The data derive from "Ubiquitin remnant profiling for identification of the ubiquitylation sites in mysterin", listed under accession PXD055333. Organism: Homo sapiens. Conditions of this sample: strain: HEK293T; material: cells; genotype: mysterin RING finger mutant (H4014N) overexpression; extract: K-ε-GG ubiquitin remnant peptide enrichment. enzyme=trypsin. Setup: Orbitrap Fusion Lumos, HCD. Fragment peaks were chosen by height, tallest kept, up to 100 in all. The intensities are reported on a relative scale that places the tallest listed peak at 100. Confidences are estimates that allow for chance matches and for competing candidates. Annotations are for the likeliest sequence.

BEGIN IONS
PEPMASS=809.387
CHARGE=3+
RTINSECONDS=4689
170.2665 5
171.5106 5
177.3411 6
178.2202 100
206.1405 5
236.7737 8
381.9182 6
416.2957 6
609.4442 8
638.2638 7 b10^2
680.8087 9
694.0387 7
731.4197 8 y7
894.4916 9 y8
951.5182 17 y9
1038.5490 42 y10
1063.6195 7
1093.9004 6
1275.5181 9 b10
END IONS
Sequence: EGHVK[+114.0429]MC[+57.0215]DFGISGYLVDSVAK 90%
Monoisotopic mass: 2425.1406 Da
Matched intensity: 34%
Cleavages seen: 5 of 20
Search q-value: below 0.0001
Organism: Homo sapiens
Neutral mass: 2425.139 Da